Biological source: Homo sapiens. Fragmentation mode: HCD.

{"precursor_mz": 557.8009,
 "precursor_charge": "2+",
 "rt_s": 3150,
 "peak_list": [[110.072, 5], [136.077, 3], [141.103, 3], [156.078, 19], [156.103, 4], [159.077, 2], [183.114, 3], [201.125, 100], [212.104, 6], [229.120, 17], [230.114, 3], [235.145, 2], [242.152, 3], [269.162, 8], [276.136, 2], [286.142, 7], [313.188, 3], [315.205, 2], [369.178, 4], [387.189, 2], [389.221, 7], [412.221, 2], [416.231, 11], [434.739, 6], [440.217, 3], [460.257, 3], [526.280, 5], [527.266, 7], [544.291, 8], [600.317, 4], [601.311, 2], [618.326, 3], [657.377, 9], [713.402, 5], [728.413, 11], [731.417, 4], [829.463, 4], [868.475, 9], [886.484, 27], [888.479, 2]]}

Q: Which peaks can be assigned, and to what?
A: a2 (201.125), y8 (886.484), y1 (156.078), b2 (229.120), y6 (728.413), y3 (416.231), y5 (657.377), y8-H2O (868.475), y4 (544.291), y2 (269.162), y4-NH3 (527.266), b3 (286.142), internal-IQF (389.221), y8-H2O^2 (434.739), internal-GTA-H2O (212.104), y4-H2O (526.280), imm(H) (110.072), y7 (829.463), b4-H2O (369.178), internal-AIQ (313.188), internal-IQ (242.152), internal-AIQF (460.257), b5-H2O (440.217), internal-GTA (230.114), b4 (387.189), internal-QF (276.136), internal-GT (159.077)

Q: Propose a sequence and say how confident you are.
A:
1. DIGTAIQFLH: high